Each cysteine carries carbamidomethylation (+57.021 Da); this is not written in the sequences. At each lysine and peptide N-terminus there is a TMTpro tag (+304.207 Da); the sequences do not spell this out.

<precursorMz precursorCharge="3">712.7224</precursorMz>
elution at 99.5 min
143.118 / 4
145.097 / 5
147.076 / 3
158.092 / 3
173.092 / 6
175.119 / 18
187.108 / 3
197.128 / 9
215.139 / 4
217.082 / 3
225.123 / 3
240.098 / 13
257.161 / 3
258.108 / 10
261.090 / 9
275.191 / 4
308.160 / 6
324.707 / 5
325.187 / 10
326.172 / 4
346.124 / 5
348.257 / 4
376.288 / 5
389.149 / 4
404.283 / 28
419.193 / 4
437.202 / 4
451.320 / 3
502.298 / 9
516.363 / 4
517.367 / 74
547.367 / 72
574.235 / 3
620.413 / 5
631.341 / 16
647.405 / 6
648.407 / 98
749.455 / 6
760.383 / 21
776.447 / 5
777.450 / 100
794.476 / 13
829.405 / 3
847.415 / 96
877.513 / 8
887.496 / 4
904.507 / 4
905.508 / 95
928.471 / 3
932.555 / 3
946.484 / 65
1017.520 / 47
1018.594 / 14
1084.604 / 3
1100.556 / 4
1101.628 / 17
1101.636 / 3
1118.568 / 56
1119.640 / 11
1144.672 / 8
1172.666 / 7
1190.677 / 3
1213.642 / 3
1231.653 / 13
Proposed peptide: VLMEQLTAVSEELDVR [99%]
Mods: only the fixed ones; Elemental formula: C86[13C]7H159N21[15N]2O31S; Calculated mass: 2135.1469 Da; Matched intensity: 84%; Backbone bonds with an ion: 13 of 15; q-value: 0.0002; Protein match: Unconventional myosin-Va (Myo5a, Q9QYF3); Precursor neutral mass: 2135.145 Da
Peaks accounted for: y1 175.119 | y4 502.298 | y5 631.341 | y6 760.383 | y7 847.415 | y8 946.484 | y9 1017.520 | y10 1118.568 | y11 1231.653 | b1 404.283 | b2 517.367 | b3 648.407 | b4 777.450 | b5 905.508 | b6 1018.594 | b7 1119.640 | b8 1190.677 | y1-NH3 158.092 | y2-NH3 257.161 | y7-H2O 829.405 | y8-H2O 928.471 | y10-H2O 1100.556 | y11-H2O 1213.642 | b5-H2O 887.496 | b7-H2O 1101.628 | b8-H2O 1172.666 | a1 376.288 | a3 620.413 | a4 749.455 | a5 877.513 | TA-CO internal 145.097 | TA internal 173.092 | VS internal 187.108 | LT-H2O internal 197.128 | LT internal 215.139 | SE internal 217.082 | EQ-H2O internal 240.098 | EQ internal 258.108 | ME internal 261.090 | SEE internal 346.124 | MEQ internal 389.149

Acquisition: Biological source: Rattus norvegicus. Sample conditions: material: hippocampus; time: aged (70 weeks old at start); tmt mix: ethanol gavage and water gavage rats; fraction: 1. Digestion: trypsin. These spectra were measured on Q Exactive HF.